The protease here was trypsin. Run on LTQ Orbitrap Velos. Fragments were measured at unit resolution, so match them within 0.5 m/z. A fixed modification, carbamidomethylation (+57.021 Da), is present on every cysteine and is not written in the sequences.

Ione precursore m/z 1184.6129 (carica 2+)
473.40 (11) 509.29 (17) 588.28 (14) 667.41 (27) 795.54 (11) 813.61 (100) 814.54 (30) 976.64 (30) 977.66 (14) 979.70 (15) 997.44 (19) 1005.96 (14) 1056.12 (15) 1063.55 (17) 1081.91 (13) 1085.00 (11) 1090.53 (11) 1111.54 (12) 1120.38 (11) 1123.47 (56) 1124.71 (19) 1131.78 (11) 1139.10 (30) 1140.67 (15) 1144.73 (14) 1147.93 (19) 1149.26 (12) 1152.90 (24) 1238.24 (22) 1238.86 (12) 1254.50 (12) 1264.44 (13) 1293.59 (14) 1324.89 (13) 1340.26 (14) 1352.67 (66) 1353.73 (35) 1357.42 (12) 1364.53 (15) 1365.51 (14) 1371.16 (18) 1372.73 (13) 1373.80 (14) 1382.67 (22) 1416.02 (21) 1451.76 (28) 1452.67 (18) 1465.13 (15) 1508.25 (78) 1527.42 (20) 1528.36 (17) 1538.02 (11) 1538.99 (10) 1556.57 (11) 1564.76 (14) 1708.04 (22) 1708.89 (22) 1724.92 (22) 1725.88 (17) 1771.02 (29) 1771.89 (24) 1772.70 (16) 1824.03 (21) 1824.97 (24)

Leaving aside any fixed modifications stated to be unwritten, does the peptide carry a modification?
No.

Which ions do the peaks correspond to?
473.40  y4
588.28  y5 +D
813.61  y7 +PK
976.64  y8 +Y
1123.47  y9 +F
1238.86  y10 +D
1352.67  y11 +N
1451.76  y12 +V
1564.76  y13 +L
1724.92  y14 +C
1824.03  y15 +V
795.54  y7-H2O
814.54  y7 iso1
977.66  y8 iso1
1353.73  y11 iso1
1452.67  y12 iso1
1725.88  y14 iso1
1824.97  y15 iso1

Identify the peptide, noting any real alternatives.
TGTVSVVCLVNDFYPKDINVK (0.99)

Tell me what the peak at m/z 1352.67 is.
The ion observed at m/z 1352.67 is y11. It represents the last 11 residues (NDFYPKDINVK), charge 1+.

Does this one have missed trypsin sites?
It contains 1, located after K16.

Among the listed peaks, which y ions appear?
y4, y5, y7, y8, y9, y10, y11, y12, y13, y14 and y15.

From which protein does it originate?
IGK protein (IGK, Q05B55), residues 152 to 172 (not unique: other genes encoding it, 1).